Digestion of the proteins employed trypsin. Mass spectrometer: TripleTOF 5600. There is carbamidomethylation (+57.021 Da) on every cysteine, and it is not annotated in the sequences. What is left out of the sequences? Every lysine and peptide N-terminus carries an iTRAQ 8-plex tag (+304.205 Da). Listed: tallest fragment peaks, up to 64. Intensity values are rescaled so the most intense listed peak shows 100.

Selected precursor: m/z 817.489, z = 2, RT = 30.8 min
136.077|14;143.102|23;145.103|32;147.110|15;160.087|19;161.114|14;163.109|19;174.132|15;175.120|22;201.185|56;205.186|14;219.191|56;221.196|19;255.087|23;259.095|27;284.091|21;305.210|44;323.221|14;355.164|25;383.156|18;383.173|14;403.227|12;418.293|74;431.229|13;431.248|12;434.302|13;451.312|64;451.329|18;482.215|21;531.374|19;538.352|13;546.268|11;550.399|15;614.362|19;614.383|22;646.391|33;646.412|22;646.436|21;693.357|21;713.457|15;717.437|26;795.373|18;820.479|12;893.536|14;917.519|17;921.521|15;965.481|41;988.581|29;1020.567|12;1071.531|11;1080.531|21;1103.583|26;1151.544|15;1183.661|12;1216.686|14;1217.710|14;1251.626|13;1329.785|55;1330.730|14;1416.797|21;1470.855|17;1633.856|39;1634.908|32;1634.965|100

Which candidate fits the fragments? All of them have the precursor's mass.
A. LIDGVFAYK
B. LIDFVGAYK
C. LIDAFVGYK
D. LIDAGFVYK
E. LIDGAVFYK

D, sequence LIDAGFVYK. How many b and y ions does each candidate match? 9 for A, 9 for B, 10 for C, 12 for D and 9 for E.

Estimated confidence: 0.99
Interpreted peaks:
mz,ion
418.29,b1
451.31,y1
305.21,intact tag
988.58,y6
1103.58,y7
717.44,b4
646.41,b3
614.38,y2
531.37,b2
917.52,y5
713.46,y3
921.52,b6
136.08,imm. Y
1216.69,y8
893.54,a6
1183.66,b8